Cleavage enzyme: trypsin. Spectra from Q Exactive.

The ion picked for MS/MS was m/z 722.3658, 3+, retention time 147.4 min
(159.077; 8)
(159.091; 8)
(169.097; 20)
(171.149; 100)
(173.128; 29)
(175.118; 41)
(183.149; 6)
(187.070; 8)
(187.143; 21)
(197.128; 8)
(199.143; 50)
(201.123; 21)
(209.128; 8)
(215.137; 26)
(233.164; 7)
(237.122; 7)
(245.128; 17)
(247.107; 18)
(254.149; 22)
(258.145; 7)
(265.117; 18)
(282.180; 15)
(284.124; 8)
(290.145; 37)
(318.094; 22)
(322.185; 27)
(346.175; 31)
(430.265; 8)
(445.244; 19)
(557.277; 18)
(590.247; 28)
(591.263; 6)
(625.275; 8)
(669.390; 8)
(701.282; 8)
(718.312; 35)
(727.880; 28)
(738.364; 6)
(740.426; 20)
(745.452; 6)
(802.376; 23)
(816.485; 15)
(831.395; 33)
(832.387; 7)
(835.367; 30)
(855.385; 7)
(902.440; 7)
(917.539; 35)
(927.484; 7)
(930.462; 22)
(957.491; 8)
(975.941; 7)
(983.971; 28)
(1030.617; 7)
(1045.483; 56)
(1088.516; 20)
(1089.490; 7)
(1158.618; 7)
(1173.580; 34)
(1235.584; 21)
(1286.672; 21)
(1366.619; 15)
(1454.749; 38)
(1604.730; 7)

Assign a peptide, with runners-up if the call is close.
VVYTVC[Methylthio]PALKDVIQANDDR
Probability correct: 99%

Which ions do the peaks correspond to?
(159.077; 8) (?)
(159.091; 8) (?)
(169.097; 20) (internal PA)
(171.149; 100) (a2)
(173.128; 29) (internal TV-CO)
(175.118; 41) (y1)
(183.149; 6) (?)
(187.070; 8) (?)
(187.143; 21) (?)
(197.128; 8) (?)
(199.143; 50) (b2)
(201.123; 21) (internal TV)
(209.128; 8) (?)
(215.137; 26) (?)
(233.164; 7) (?)
(237.122; 7) (internal YT-CO)
(245.128; 17) (?)
(247.107; 18) (internal YT-H2O)
(254.149; 22) (?)
(258.145; 7) (?)
(265.117; 18) (internal YT)
(282.180; 15) (internal PAL)
(284.124; 8) (?)
(290.145; 37) (y2)
(318.094; 22) (internal C[Methylthio]PA)
(322.185; 27) (?)
(346.175; 31) (?)
(430.265; 8) (?)
(445.244; 19) (b4-H2O)
(557.277; 18) (?)
(590.247; 28) (y5)
(591.263; 6) (?)
(625.275; 8) (?)
(669.390; 8) (?)
(701.282; 8) (y6-NH3)
(718.312; 35) (y6)
(727.880; 28) (y13²⁺)
(738.364; 6) (?)
(740.426; 20) (?)
(745.452; 6) (?)
(802.376; 23) (y14²⁺)
(816.485; 15) (?)
(831.395; 33) (y7)
(832.387; 7) (?)
(835.367; 30) (?)
(855.385; 7) (?)
(902.440; 7) (y16²⁺)
(917.539; 35) (?)
(927.484; 7) (?)
(930.462; 22) (y8)
(957.491; 8) (?)
(975.941; 7) (?)
(983.971; 28) (y17²⁺)
(1030.617; 7) (?)
(1045.483; 56) (y9)
(1088.516; 20) (?)
(1089.490; 7) (?)
(1158.618; 7) (?)
(1173.580; 34) (y10)
(1235.584; 21) (?)
(1286.672; 21) (y11)
(1366.619; 15) (?)
(1454.749; 38) (y13)
(1604.730; 7) (?)